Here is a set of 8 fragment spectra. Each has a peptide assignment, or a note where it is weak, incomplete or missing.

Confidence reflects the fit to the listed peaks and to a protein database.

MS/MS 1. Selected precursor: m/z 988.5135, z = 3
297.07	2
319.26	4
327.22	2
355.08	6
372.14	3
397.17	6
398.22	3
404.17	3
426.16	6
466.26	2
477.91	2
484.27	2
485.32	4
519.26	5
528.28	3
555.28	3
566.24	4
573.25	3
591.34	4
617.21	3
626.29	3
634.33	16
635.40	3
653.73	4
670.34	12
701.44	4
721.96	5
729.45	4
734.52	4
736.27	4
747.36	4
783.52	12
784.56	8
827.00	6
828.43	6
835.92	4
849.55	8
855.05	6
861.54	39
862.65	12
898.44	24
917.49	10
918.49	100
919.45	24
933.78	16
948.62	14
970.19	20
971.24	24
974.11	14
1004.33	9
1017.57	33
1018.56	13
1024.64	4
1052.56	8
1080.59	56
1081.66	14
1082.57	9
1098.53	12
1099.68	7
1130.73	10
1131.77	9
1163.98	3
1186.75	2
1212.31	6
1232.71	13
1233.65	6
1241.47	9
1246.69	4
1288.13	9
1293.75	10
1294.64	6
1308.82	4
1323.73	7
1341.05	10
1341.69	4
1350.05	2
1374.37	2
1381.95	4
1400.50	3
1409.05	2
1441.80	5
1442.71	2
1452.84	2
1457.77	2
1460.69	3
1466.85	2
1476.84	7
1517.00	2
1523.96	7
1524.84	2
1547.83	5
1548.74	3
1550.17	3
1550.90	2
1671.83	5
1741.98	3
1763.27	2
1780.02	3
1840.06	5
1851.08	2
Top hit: [Carbamidomethyl]-LILSGELDSLPEQAFYLVGNIDEATAK
Certainty: fair, 70%
Other candidates: something unlisted [speculative, 30%]
Peak labels: 319.26 = y3; 397.17 = b3; 466.26 = b4-H2O; 484.27 = b4; 519.26 = y5; 634.33 = y6; 635.40 = y6 M+1; 670.34 = b6; 729.45 = y7-H2O; 783.52 = b7; 861.54 = y8; 862.65 = y8 M+1; 898.44 = b8; 917.49 = b16++; 918.49 = y9; 919.45 = y9 M+1; 933.78 = y17++; 974.11 = b17++; 1017.57 = y10; 1018.56 = y10 M+1; 1080.59 = b10-H2O; 1081.66 = b10-H2O M+1; 1098.53 = b10; 1099.68 = b10 M+1; 1130.73 = y11; 1212.31 = y22++; 1288.13 = b23++; 1293.75 = y12; 1294.64 = y12 M+1; 1341.05 = y25++; 1452.84 = b13; 1523.96 = b14; 1524.84 = b14 M+1

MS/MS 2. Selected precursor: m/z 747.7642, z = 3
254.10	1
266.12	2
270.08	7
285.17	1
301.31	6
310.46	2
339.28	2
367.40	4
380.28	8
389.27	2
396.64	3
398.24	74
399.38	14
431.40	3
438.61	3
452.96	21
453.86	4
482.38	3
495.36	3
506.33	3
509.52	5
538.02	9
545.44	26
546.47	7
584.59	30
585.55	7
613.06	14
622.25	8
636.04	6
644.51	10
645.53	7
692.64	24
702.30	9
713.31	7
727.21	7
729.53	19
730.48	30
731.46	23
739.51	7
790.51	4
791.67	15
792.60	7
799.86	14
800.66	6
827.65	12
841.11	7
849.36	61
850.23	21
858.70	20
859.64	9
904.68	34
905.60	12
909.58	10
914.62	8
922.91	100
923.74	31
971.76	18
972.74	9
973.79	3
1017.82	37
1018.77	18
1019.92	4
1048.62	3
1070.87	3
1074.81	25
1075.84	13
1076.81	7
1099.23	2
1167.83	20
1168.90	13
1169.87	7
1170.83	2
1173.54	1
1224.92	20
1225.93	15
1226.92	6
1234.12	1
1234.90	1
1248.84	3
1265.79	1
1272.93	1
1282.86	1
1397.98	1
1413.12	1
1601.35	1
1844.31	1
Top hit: [Carbamidomethyl]-NLGHIAQIIGPVLDVVFPPGK
Certainty: tentative, 45%
Other candidates: NLGH[Carbamidomethyl]IAQIIGPVLDVVFPPGK [speculative, 25%]; something unlisted [speculative, 30%]
The fragments leave the site open.
Peak labels (best match): 301.31 = y3; 396.64 = b7++; 398.24 = y4; 399.38 = y4 M+1; 452.96 = b8++; 509.52 = b9++; 538.02 = b10++; 545.44 = y5; 546.47 = y5 M+1; 584.59 = y11++; 613.06 = y12++; 636.04 = b12++; 644.51 = y6; 692.64 = b13++; 791.67 = b7; 792.60 = b7 M+1; 799.86 = b15++; 849.36 = b16++; 858.70 = y8; 859.64 = y8 M+1; 904.68 = b8; 905.60 = b8 M+1; 922.91 = b17++; 971.76 = y9; 972.74 = y9 M+1; 1017.82 = b9; 1018.77 = b9 M+1; 1070.87 = y10; 1074.81 = b10; 1075.84 = b10 M+1; 1167.83 = y11; 1168.90 = y11 M+1; 1224.92 = y12; 1225.93 = y12 M+1; 1844.31 = b17

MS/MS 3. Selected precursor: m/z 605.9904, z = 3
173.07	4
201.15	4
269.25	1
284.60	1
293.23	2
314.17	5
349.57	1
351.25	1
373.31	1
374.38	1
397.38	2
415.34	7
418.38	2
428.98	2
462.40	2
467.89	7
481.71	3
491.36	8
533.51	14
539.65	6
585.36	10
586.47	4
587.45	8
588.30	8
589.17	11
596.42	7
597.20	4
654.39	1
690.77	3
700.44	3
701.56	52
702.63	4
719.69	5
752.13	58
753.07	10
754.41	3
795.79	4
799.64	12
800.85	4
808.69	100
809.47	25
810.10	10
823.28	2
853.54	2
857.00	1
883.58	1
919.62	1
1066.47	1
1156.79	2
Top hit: SLLTPLNLEIDPNAQR and a sodium ion in place of a proton (+21.982 Da), position not fixed by the fragments
Certainty: good, 90%
Other candidates: none
Peak labels: 173.07 = a2; 201.15 = b2; 293.23 = y5++; 314.17 = b3; 397.38 = b4-H2O; 415.34 = b4; 491.36 = b9++; 585.36 = y5; 586.47 = y5 M+1; 587.45 = y10-H2O++; 596.42 = y10++; 701.56 = y12++; 752.13 = y13++; 799.64 = y14-H2O++; 808.69 = y14++

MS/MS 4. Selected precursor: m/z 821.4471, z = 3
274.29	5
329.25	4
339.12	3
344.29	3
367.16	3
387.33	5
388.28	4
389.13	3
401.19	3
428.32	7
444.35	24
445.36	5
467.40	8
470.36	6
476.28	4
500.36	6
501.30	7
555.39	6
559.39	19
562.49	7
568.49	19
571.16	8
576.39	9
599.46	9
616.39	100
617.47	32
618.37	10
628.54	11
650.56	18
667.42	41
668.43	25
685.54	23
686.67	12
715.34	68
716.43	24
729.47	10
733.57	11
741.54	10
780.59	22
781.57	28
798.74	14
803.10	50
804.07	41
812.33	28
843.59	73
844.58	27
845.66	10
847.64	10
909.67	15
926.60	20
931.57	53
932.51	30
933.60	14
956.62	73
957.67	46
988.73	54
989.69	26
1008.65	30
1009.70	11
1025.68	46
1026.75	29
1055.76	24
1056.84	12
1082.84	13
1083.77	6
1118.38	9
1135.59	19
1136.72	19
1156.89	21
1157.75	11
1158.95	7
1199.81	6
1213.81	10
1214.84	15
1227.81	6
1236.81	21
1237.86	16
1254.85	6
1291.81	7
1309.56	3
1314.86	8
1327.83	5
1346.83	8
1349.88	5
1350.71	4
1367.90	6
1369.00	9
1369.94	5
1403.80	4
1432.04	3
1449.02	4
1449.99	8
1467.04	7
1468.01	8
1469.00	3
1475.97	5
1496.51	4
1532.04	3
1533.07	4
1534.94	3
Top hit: VETGVIKPGM[Oxidation]VVTFGPTGLSTEVK
Certainty: tentative, 60%
Other candidates: something unlisted [tentative, 40%]
Peak labels: 387.33 = b4; 476.28 = y4; 568.49 = y11++; 599.46 = b6; 733.57 = y7; 931.57 = y9; 988.73 = y10; 989.69 = y10 M+1; 1135.59 = y11; 1236.81 = y12; 1237.86 = y12 M+1; 1327.83 = b13

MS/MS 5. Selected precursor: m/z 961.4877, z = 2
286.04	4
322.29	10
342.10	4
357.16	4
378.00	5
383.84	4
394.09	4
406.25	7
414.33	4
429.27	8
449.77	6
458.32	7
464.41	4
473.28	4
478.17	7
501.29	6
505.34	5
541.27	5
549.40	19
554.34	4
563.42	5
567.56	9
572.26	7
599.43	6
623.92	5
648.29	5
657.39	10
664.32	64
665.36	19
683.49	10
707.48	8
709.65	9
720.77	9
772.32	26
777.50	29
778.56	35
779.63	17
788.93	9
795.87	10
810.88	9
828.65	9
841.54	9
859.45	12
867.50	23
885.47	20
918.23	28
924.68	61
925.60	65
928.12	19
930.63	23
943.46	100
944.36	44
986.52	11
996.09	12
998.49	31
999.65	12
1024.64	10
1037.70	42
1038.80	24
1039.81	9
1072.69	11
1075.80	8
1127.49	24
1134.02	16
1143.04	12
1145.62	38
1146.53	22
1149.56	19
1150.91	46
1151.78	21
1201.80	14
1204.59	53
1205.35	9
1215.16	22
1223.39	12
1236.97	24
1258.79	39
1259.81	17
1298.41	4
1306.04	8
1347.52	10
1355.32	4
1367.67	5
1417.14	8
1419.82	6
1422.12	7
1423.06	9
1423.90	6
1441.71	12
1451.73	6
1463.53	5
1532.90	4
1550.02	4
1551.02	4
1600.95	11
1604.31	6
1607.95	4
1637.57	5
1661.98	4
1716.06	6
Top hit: [Carbamidomethyl]-DAEGQDVLLFIDNIFR
Certainty: fair, 65%
Other candidates: DAEGQD[Carbamidomethyl]VLLFIDNIFR [speculative, 5%]; something unlisted [speculative, 30%]
The fragments leave the site open.
Peak labels (best match): 322.29 = y2; 541.27 = b5-NH3; 549.40 = y4; 664.32 = y5; 665.36 = y5 M+1; 772.32 = b7; 777.50 = y6; 867.50 = b8-H2O; 885.47 = b8; 924.68 = y7; 998.49 = b9; 999.65 = b9 M+1; 1037.70 = y8; 1038.80 = y8 M+1; 1127.49 = b10-H2O; 1145.62 = b10; 1146.53 = b10 M+1; 1150.91 = y9; 1151.78 = y9 M+1; 1258.79 = b11; 1259.81 = b11 M+1; 1532.90 = y13-NH3; 1550.02 = y13; 1551.02 = y13 M+1; 1600.95 = b14; 1661.98 = y14-NH3

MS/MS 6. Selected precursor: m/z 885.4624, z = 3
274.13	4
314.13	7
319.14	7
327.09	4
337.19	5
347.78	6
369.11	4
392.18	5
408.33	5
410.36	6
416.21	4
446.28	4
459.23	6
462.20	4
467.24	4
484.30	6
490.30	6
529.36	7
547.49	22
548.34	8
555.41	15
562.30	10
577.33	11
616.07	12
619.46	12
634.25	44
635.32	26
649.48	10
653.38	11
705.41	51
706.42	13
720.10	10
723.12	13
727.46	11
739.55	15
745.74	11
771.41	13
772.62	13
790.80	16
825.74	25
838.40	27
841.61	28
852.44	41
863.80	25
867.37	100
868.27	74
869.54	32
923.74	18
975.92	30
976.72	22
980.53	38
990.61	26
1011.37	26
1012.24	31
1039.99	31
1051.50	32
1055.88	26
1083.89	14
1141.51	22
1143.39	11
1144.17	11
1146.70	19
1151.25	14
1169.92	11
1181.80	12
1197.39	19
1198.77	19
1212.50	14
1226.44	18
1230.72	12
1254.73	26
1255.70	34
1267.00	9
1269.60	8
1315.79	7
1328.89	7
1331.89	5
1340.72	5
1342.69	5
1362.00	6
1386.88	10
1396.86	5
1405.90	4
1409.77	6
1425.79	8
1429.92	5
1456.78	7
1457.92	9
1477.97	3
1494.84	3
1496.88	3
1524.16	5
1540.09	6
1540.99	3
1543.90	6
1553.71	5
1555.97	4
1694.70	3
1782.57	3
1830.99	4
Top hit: LKLELAQFAELEAFAQFASDLD[Carbamidomethyl]K
Certainty: tentative, 45%
Other candidates: LKLELAQFAELEAFAQFASD[Carbamidomethyl]LDK [speculative, 25%]; something unlisted [speculative, 30%]
The fragments leave the site open.
Peak labels (best match): 274.13 = y4++; 319.14 = y2; 467.24 = b4-NH3; 484.30 = b4; 529.36 = y4-H2O; 634.25 = y5; 705.41 = y6; 706.42 = y6 M+1; 720.10 = b13-H2O++; 838.40 = b15++; 852.44 = y7; 975.92 = b17++; 980.53 = y8; 1011.37 = b18++; 1051.50 = y9; 1254.73 = b22++; 1269.60 = y11; 1456.78 = b13; 1494.84 = y13-NH3

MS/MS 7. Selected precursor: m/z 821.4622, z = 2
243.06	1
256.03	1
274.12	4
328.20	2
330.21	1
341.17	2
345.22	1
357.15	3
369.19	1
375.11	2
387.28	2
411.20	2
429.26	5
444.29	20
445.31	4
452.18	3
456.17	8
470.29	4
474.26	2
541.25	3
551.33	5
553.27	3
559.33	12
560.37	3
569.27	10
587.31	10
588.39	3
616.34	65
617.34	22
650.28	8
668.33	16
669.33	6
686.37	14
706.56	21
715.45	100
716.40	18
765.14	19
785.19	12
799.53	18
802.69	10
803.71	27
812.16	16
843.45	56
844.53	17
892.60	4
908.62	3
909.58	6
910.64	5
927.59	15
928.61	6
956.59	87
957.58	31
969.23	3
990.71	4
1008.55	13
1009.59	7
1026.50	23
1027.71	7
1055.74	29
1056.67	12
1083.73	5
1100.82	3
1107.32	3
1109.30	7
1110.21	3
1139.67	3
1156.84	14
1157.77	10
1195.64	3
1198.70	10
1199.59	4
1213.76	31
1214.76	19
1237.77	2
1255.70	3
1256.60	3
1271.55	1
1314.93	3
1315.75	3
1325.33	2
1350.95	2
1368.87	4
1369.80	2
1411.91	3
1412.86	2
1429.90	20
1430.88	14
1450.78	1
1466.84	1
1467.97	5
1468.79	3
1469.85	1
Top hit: IVN[Deamidated]TGTVLQVGDGIVR
Certainty: firm, 98%
Other candidates: none
Modified residues: deamidation on N3
Calculated mass: 1640.9097 Da
Peak labels: 274.12 = y2; 328.20 = b3; 387.28 = y3; 411.20 = b4-H2O; 429.26 = b4; 444.29 = y4; 445.31 = y4 M+1; 541.25 = y5-H2O; 559.33 = y5; 560.37 = y5 M+1; 569.27 = b6-H2O; 587.31 = b6; 588.39 = b6 M+1; 616.34 = y6; 617.34 = y6 M+1; 668.33 = b7-H2O; 686.37 = b7; 706.56 = y14-H2O++; 715.45 = y7; 716.40 = y7 M+1; 765.14 = y15++; 799.53 = b8; 843.45 = y8; 844.53 = y8 M+1; 909.58 = b9-H2O; 927.59 = b9; 928.61 = b9 M+1; 956.59 = y9; 957.58 = y9 M+1; 1008.55 = b10-H2O; 1026.50 = b10; 1055.74 = y10; 1056.67 = y10 M+1; 1083.73 = b11; 1139.67 = y11-NH3; 1156.84 = y11; 1157.77 = y11 M+1; 1195.64 = y12-H2O; 1198.70 = b12; 1199.59 = b12 M+1; 1213.76 = y12; 1214.76 = y12 M+1; 1237.77 = b13-H2O; 1255.70 = b13; 1256.60 = b13 M+1; 1368.87 = b14; 1369.80 = b14 M+1; 1411.91 = y14-H2O; 1429.90 = y14; 1430.88 = y14 M+1; 1450.78 = b15-NH3; 1467.97 = b15; 1468.79 = b15 M+1

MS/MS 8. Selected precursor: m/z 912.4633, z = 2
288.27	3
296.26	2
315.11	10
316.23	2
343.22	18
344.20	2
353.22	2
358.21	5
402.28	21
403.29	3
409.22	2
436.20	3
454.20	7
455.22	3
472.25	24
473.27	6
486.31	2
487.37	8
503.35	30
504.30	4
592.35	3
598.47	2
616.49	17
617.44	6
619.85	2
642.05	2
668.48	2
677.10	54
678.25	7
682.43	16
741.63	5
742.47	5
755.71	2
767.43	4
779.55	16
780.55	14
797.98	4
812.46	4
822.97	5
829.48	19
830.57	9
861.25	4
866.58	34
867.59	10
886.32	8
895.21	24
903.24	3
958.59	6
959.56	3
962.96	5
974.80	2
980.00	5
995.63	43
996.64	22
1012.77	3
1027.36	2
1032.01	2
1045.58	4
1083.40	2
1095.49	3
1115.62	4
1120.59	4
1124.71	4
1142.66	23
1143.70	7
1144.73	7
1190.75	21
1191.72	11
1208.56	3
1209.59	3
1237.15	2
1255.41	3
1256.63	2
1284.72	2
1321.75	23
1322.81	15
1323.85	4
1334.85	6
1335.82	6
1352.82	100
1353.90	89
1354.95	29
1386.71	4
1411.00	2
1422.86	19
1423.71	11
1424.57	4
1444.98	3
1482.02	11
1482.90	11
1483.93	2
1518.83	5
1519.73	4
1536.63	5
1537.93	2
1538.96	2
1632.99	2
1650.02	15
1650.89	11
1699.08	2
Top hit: [Formyl]-SNLEPLFESYITNLR
Certainty: fair, 75%
Other candidates: S[Formyl]NLEPLFESYITNLR [speculative, 10%]
The fragments leave the site open.
Peak labels (best match): 288.27 = y2; 343.22 = b3; 402.28 = y3; 403.29 = y3 M+1; 454.20 = b4-H2O; 472.25 = b4; 473.27 = b4 M+1; 486.31 = y4-NH3; 503.35 = y4; 504.30 = y4 M+1; 598.47 = y5-H2O; 616.49 = y5; 617.44 = y5 M+1; 677.10 = y11++; 682.43 = b6; 741.63 = y12++; 779.55 = y6; 797.98 = y13++; 812.46 = b7-NH3; 829.48 = b7; 830.57 = b7 M+1; 866.58 = y7; 867.59 = y7 M+1; 958.59 = b8; 959.56 = b8 M+1; 995.63 = y8; 996.64 = y8 M+1; 1045.58 = b9; 1124.71 = y9-H2O; 1142.66 = y9; 1143.70 = y9 M+1; 1190.75 = b10-H2O; 1191.72 = b10-H2O M+1; 1208.56 = b10; 1321.75 = b11; 1322.81 = b11 M+1; 1334.85 = y11-H2O; 1335.82 = y11-NH3; 1352.82 = y11; 1353.90 = y11 M+1; 1422.86 = b12; 1423.71 = b12 M+1; 1482.02 = y12; 1482.90 = y12 M+1; 1518.83 = b13-H2O; 1650.02 = b14; 1650.89 = b14 M+1

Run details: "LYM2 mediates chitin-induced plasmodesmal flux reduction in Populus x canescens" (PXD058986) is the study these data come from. The biological material was derived from Populus tremula x Populus alba. The proteins were cleaved with trypsin. Data were collected on LTQ Orbitrap Velos. Expect fragment mass errors of up to 0.5 m/z.